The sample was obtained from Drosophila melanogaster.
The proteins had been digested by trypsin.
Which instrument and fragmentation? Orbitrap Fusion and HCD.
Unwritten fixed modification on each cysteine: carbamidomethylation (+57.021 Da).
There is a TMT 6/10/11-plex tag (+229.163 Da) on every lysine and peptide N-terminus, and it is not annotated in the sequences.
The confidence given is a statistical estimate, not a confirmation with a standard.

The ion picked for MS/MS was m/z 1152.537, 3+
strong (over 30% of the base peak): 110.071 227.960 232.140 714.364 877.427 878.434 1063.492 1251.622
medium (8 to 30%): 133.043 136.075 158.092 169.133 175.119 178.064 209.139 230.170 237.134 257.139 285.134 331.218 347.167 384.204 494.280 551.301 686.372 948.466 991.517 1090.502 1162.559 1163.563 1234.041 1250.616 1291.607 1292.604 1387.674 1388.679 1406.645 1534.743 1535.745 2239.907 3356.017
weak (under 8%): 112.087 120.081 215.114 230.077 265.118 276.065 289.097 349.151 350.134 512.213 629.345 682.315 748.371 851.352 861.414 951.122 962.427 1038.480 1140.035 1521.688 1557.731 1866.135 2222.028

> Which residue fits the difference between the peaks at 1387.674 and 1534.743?
That is a gap of 147.069, so it matches phenylalanine (F) (residue mass 147.068).

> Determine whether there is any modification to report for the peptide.
No modifications to list.

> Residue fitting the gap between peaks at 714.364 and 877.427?
The distance between the peaks is 163.063, which fits the residue mass of tyrosine (Y), 163.063.

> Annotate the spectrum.
175.119 y1 +R, 232.140 y2 +G, 347.167 y3 +D, 682.315 y6 +TYA, 878.434 y8 +PV, 991.517 y9 +L, 1250.616 y11 +VC, 1387.674 y12 +H, 1534.743 y13 +F, 331.218 b1 +T, 494.280 b2 +Y, 551.301 b3 +G, 714.364 b4 +Y, 877.427 b5 +Y, 948.466 b6 +A, 1063.492 b7 +D, 1162.559 b8 +V, 1291.607 b9 +E, 158.092 y1-NH3, 215.114 y2-NH3, 861.414 y8-NH3, 686.372 a4, 209.139 internal HV-CO, 230.077 internal ND, 237.134 internal HV, 257.139 internal FH-CO, 265.118 internal TY, 276.065 internal DC, 285.134 internal FH, 289.097 internal CQ, 350.134 internal YAD, 384.204 internal FHV, 110.071 Imm-H, 112.087 Imm-R-NH3, 120.081 Imm-F, 133.043 Imm-C(cam), 136.075 Imm-Y, 230.170 tag ion, 1163.563 b8 M+1, 1292.604 b9 M+1, 1388.679 y12 M+1, 1535.745 y13 M+1

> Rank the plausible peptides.
#1 TYGYYADVENDCQIFHVCLPVTYADGR, confident, 99%

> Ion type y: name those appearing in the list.
y1, y2, y3, y6, y8, y9, y11, y12 and y13.

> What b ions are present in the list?
b1, b2, b3, b4, b5, b6, b7, b8 and b9.

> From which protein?
LP10131p (Dmel\CG12009, Q9VZR6), residues 86 to 112.